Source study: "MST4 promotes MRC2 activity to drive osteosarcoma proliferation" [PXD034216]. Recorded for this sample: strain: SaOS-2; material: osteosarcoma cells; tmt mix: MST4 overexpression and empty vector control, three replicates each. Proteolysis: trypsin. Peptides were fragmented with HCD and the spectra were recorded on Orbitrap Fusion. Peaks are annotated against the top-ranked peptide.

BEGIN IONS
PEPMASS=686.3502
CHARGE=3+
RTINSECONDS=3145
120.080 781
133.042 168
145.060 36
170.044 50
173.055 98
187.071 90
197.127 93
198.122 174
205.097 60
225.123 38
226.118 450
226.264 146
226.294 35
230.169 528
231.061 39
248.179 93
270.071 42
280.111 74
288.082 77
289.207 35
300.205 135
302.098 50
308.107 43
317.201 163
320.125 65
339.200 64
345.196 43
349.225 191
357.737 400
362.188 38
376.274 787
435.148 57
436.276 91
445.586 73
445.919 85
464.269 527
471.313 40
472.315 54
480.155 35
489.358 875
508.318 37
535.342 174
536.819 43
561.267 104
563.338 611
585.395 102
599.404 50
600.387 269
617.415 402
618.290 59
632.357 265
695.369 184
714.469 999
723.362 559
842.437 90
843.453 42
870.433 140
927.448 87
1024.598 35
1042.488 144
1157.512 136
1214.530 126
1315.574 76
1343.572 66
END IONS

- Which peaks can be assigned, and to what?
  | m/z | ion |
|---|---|
| 376.274 | y1 +K[TMT6plex] |
| 489.358 | y2 +L |
| 617.415 | y3 +Q |
| 714.469 | y4 +P |
| 357.737 | y4++ |
| 317.201 | b1 +[TMT6plex]-S |
| 464.269 | b2 +F |
| 563.338 | b3 +V |
| 723.362 | b4 +C[Carbamidomethyl] |
| 870.433 | b5 +F |
| 927.448 | b6 +G |
| 1042.488 | b7 +D |
| 1157.512 | b8 +D |
| 1214.530 | b9 +G |
| 1343.572 | b10 +E |
| 599.404 | y3-H2O |
| 600.387 | y3-NH3 |
| 349.225 | y4-NH3++ |
| 289.207 | a1 |
| 436.276 | a2 |
| 535.342 | a3 |
| 695.369 | a4 |
| 842.437 | a5 |
| 1315.574 | a10 |
| 145.060 | int GD-CO |
| 173.055 | int GD |
| 187.071 | int GE |
| 198.122 | int PQ-CO |
| 205.097 | int FG |
| 226.118 | int PQ |
| 231.061 | int DD |
| 280.111 | int C[Carbamidomethyl]F-CO |
| 288.082 | int GDD |
| 302.098 | int DGE |
| 308.107 | int C[Carbamidomethyl]F |
| 320.125 | int FGD |
| 339.200 | int PQL |
| 435.148 | int FGDD |
| 480.155 | int C[Carbamidomethyl]FGD |
| 120.080 | imm(F) |
| 133.042 | imm(C(cam)) |
| 230.169 | whole tag |

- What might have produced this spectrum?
  [TMT6plex]-SFVC[Carbamidomethyl]FGDDGEPQLK[TMT6plex]
Assignment confidence: 0.99
Close rivals: none found

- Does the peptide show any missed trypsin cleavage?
  No missed sites.

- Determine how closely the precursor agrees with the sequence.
  Since the calculated m/z is 686.3520, the error works out to -2.6 ppm.